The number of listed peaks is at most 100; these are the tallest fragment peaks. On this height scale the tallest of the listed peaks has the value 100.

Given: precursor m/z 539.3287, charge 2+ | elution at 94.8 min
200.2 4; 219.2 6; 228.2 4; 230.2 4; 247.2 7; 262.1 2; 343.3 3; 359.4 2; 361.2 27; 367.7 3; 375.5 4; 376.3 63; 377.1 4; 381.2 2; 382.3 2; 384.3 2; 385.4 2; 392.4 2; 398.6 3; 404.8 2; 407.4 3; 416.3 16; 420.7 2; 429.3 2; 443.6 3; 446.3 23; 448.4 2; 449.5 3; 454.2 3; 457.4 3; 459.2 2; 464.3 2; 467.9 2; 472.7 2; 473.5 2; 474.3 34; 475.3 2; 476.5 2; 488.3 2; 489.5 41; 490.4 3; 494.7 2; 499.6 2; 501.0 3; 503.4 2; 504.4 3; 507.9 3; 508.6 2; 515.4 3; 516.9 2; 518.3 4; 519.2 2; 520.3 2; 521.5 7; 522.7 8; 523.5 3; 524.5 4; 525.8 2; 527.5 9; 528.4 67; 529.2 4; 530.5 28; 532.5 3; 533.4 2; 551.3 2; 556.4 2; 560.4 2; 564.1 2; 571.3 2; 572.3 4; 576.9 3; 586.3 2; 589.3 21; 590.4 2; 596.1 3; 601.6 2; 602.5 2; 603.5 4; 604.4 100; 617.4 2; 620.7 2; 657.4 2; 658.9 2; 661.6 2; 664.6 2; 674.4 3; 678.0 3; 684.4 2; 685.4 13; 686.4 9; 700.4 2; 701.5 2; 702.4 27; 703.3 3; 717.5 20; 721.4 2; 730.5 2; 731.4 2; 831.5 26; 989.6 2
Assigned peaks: 376.3 is y_1 +K(+229.16), 489.5 is y_2 +L, 604.4 is y_3 +D, 717.5 is y_4 +I, 831.5 is y_5 +N, 416.3 is y_5++, 247.2 is b_2 +VF, 361.2 is b_3 +N, 474.3 is b_4 +I, 589.3 is b_5 +D, 702.4 is b_6 +L, 343.3 is b_3-H2O, 571.3 is b_5-H2O, 572.3 is b_5-NH3, 684.4 is b_6-H2O, 685.4 is b_6-NH3, 219.2 is a_2, 446.3 is a_4, 674.4 is a_6, 530.5 is parent-H2O++, 475.3 is b_4 13C, 490.4 is y_2 13C, 590.4 is b_5 13C, 703.3 is b_6 13C
Top candidate: VFNIDLK(+229.16) (prob. 0.98)
Elemental formula: C48[13C]4H85N10[15N]O13
Calculated mass: 1076.6433 Da
Bonds covered: 5 of 6
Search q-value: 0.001
Order not shown by the fragments: V1-F2

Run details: Taxonomy: Homo sapiens. Recorded for this sample: run type: fraction series; strain: Jurkat; material: cells; health: T-cell acute lymphoblastic leukemia cell line; time: 4 hours; tmt channels: vehicle (DMSO) x3, ALV1 1 µM, ALV2 1 µM; fraction: 5. Enzymatic digestion was performed using trypsin. MS2 spectra: CID, acquired on Orbitrap Fusion Lumos. Fragment tolerance: 0.5 m/z.